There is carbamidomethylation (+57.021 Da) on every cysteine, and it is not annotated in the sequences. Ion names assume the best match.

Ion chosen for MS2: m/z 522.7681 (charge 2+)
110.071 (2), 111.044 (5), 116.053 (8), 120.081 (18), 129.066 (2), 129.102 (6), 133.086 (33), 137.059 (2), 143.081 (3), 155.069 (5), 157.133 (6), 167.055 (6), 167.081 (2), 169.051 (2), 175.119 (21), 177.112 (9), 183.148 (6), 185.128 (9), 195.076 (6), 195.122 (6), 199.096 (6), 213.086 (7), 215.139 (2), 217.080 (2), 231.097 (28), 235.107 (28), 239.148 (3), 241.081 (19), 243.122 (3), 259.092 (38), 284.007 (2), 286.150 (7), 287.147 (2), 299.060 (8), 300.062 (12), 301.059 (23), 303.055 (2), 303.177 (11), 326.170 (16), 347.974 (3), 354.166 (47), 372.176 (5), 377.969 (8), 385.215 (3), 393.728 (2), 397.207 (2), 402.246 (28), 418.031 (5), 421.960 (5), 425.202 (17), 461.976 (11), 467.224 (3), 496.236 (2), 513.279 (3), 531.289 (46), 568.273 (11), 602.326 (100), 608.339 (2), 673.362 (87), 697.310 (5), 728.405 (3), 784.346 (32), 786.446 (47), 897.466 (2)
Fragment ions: 175.119 [y(1) +R], 303.177 [y(2) +Q], 402.246 [y(3) +V], 531.289 [y(4) +E], 602.326 [y(5) +A], 673.362 [y(6) +A], 786.446 [y(7) +L], 393.728 [y(7)++], 259.092 [b(2) +EE], 372.176 [b(3) +L], 286.150 [y(2)-NH3], 385.215 [y(3)-NH3], 513.279 [y(4)-H2O], 241.081 [b(2)-H2O], 354.166 [b(3)-H2O], 425.202 [b(4)-H2O], 496.236 [b(5)-H2O], 231.097 [a(2)], 143.081 [internal-AA], 157.133 [internal-LA-CO], 185.128 [internal-LA]
Possible identities:
1. EELAAEVQR (prob. 0.99)
Formula: C43H73N13O17; Monoisotopic mass: 1043.5247 Da; Precursor mass error: -3.0 ppm; Share of listed intensity explained: 62%; Backbone bonds with an ion: 7 of 8; Source protein: Protein HEXIM2 (HEXIM2, Q96MH2); Taxon: Homo sapiens

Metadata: Taxonomy: Homo sapiens. The method of fragmentation was HCD.